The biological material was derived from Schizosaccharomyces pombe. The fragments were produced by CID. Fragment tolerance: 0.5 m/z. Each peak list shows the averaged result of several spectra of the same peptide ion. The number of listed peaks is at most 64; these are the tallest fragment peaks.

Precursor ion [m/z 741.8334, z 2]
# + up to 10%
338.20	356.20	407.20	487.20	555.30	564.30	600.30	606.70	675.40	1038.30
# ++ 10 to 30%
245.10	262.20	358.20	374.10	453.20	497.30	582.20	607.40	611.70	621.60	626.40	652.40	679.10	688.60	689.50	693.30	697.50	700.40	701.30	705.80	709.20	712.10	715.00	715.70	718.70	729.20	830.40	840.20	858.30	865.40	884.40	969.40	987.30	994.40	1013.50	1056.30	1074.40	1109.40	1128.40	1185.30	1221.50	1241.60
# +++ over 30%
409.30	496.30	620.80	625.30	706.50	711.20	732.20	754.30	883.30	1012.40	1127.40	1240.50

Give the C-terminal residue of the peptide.
That is arginine (R).

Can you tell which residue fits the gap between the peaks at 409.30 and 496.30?
Gap 87.00: serine (S), residue mass 87.03.

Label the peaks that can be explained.
496.30: y4+
1127.40: y9+
883.30: y7+
625.30: y5+
1012.40: y8+
754.30: y6+
409.30: y3+
1240.50: y10+
620.80: y10++
711.20: b6-H2O+
729.20: b6+
262.20: y2+
969.40: b8-H2O+
582.20: b5-H2O+
1128.40: y9+ isotope
453.20: b4-H2O+
987.30: b8+
884.40: y7+ isotope
1074.40: b9+
1241.60: y10+ isotope
994.40: y8-H2O+
497.30: y4+ isotope
1013.50: y8+ isotope
245.10: y2-NH3+
1109.40: y9-H2O+
626.40: y5+ isotope
701.30: a6+
712.10: b6-H2O+ isotope
1221.50: b10+
858.30: b7+
600.30: b5+
564.30: y9++
356.20: b3+
338.20: b3-H2O+

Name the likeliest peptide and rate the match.
ELLDEEEESFSR
Match confidence: very strong
Other candidates: none

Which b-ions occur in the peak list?
b3, b5, b6, b7, b8, b9 and b10.

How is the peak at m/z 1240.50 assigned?
Peak at m/z 1240.50, assigned y10+: the last 10 residues (LDEEEESFSR), charge 1+.

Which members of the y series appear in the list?
y2, y3, y4, y5, y6, y7, y8, y9 and y10.